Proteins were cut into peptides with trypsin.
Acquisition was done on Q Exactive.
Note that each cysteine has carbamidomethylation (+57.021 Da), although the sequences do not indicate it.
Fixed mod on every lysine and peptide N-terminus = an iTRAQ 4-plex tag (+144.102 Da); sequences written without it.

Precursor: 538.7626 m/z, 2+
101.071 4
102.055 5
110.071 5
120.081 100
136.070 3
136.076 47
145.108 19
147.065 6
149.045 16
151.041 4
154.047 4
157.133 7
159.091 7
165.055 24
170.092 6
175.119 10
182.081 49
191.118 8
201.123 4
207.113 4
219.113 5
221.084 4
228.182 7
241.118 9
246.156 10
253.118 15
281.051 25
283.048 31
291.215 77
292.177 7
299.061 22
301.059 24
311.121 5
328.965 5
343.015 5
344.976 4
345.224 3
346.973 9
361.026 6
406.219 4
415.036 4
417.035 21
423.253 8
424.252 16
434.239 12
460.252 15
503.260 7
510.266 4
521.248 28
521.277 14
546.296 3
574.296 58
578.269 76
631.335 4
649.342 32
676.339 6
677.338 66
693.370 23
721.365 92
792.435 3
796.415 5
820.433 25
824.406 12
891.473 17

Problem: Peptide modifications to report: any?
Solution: None to report.

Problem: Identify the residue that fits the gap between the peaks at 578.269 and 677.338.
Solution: The peaks are 99.069 apart, matching valine (V) with residue mass 99.068.

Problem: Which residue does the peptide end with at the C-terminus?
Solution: Tyrosine, written Y.

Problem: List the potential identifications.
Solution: {"FNDGVFAY": "99%"}

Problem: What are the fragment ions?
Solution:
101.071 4 ?
102.055 5 ?
110.071 5 ?
120.081 100 imm(F)
136.070 3 ?
136.076 47 imm(Y)
145.108 19 whole tag
147.065 6 ?
149.045 16 ?
151.041 4 ?
154.047 4 ?
157.133 7 ?
159.091 7 ?
165.055 24 ?
170.092 6 ?
175.119 10 ?
182.081 49 y1
191.118 8 ?
201.123 4 ?
207.113 4 ?
219.113 5 ?
221.084 4 ?
228.182 7 ?
241.118 9 ?
246.156 10 ?
253.118 15 y2
281.051 25 ?
283.048 31 ?
291.215 77 ?
292.177 7 b1
299.061 22 ?
301.059 24 ?
311.121 5 ?
328.965 5 ?
343.015 5 ?
344.976 4 ?
345.224 3 ?
346.973 9 ?
361.026 6 ?
406.219 4 b2
415.036 4 ?
417.035 21 ?
423.253 8 ?
424.252 16 ?
434.239 12 ?
460.252 15 ?
503.260 7 ?
510.266 4 ?
521.248 28 b3
521.277 14 ?
546.296 3 ?
574.296 58 ?
578.269 76 b4
631.335 4 ?
649.342 32 a5
676.339 6 ?
677.338 66 b5
693.370 23 ?
721.365 92 ?
792.435 3 ?
796.415 5 a6
820.433 25 ?
824.406 12 b6
891.473 17 ?

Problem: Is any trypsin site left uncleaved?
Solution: The peptide contains none.

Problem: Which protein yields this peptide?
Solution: Calicin (Ccin, Q8CDE2), residues 293 to 300.

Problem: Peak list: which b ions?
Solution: b1, b2, b3, b4, b5 and b6.

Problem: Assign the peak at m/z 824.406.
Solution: That peak, m/z 824.406, is b6: the first 6 residues (FNDGVF), charge 1+.